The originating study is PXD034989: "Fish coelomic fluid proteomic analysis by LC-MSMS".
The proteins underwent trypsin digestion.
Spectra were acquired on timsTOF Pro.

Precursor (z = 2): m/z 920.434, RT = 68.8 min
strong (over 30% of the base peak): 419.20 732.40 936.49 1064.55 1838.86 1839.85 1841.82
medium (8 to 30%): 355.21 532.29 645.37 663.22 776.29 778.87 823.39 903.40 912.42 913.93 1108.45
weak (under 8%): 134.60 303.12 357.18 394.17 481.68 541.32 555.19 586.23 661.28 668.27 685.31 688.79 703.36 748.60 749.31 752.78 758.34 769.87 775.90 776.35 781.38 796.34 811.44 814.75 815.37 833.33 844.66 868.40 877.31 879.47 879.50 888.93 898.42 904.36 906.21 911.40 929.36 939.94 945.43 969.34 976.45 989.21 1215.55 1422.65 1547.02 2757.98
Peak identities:
419.20  y(3) +PM[Oxidation]R
532.29  y(4) +I
645.37  y(5) +L
732.40  y(6) +S
879.47  y(7) +F
936.49  y(8) +G
1064.55  y(9) +Q
357.18  b(3) +LQD
776.29  b(6) +C[Carbamidomethyl]C[Carbamidomethyl]V
904.36  b(7) +Q
1108.45  b(9) +GF
355.21  y(3)-64
1839.85  prec
Assignment: LQDC[Carbamidomethyl]C[Carbamidomethyl]VQGFSLIPM[Oxidation]R (almost certain, 99%)
Monoisotopic mass: 1838.8477 Da
Explained intensity: 51%
Backbone bonds with an ion: 8 of 14
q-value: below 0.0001
Measured neutral mass: 1838.853 Da
Order not shown by the fragments: L1-D3, C4-V6, P13-R15